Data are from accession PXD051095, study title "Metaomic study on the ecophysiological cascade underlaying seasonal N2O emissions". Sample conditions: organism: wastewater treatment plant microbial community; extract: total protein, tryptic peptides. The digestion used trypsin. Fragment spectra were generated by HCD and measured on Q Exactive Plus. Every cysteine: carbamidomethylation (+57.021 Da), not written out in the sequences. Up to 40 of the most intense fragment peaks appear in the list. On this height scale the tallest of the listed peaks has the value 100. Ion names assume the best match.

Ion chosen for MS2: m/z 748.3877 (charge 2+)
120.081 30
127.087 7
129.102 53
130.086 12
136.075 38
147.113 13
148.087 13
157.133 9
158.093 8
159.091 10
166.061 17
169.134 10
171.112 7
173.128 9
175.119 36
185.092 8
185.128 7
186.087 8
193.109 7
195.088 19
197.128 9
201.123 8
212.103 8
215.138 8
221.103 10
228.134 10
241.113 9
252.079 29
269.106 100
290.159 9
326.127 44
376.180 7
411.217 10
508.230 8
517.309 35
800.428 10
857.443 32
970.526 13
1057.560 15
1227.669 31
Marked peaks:
mz,ion
175.119,y1 +R
517.309,y5
800.428,y8 +PAD
857.443,y9 +G
970.526,y10 +L
1057.560,y11 +S
1227.669,y13 +GL
269.106,b2 +MH
326.127,b3 +G
158.093,y1-NH3
508.230,b5-H2O
241.113,a2
157.133,internal-LA-CO
171.112,internal-GL
173.128,internal-LS-CO
185.128,internal-LA
195.088,internal-HG
201.123,internal-LS
Possible peptides:
#1 MHGLSLGPADLAASR | almost certain
PTMs: none; Theoretical neutral mass: 1494.7613 Da; Error: -0.3 ppm; Intensity explained: 55%; Observed mass: 1494.761 Da